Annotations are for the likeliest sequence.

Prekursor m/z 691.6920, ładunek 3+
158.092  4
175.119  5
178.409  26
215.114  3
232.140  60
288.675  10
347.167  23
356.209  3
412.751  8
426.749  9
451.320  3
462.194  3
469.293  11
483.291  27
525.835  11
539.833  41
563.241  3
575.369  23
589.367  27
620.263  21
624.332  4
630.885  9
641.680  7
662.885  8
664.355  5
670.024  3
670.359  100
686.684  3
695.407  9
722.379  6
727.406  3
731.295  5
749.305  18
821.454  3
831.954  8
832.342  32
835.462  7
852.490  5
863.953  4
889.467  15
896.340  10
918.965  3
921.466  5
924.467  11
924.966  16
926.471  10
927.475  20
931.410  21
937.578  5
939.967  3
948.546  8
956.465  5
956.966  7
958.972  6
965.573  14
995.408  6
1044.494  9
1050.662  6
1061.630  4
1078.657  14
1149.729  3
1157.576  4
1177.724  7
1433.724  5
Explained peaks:
  175.119 y1 +R
  232.140 y2 +G
  347.167 y3 +D
  462.194 y4 +D
  563.241 y5 +T
  620.263 y6 +G
  749.305 y7 +E
  896.340 y8 +M[+15.9949]
  995.408 y9 +V
  288.675 b2²⁺ +[+304.2071]-RD
  852.490 b4 +YL
  426.749 b4²⁺
  965.573 b5 +L
  483.291 b5²⁺
  1078.657 b6 +L
  539.833 b6²⁺
  1177.724 b7 +V
  589.367 b7²⁺
  662.885 b8²⁺ +M[+15.9949]
  727.406 b9²⁺ +E
  863.953 b12²⁺ +GTD
  921.466 b13²⁺ +D
  158.092 y1-NH3
  215.114 y2-NH3
  731.295 y7-H2O
  832.342 y8-CH4SO
  931.410 y9-CH4SO
  1044.494 y10-CH4SO
  1157.576 y11-CH4SO
  1433.724 y13-CH4SO
  722.379 b3-NH3
  835.462 b4-NH3
  948.546 b5-NH3
  1061.630 b6-NH3
  937.578 a5
  1050.662 a6
  1149.729 a7
  670.359 precursor-CH4SO³⁺
Assignment: [+304.2071]-RDYLLLVM[+15.9949]EGTDDGR, confident
Modified residues: a TMTpro tag on the N-terminus and oxidation on M8 | Calculated mass: 2072.0533 Da | Error: +0.4 ppm | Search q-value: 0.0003 | Protein: Adipocyte plasma membrane-associated protein (APMAP, Q9HDC9) | Location: 224-238 | Organism: Homo sapiens

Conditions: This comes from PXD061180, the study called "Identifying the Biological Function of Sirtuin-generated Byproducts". Organism of origin: Homo sapiens. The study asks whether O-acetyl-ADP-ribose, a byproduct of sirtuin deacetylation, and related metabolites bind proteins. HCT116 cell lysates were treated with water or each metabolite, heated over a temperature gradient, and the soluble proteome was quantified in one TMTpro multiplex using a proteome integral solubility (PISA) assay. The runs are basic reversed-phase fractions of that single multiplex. The sample was digested using trypsin. Instrument: Orbitrap Fusion Lumos; fragmentation: HCD.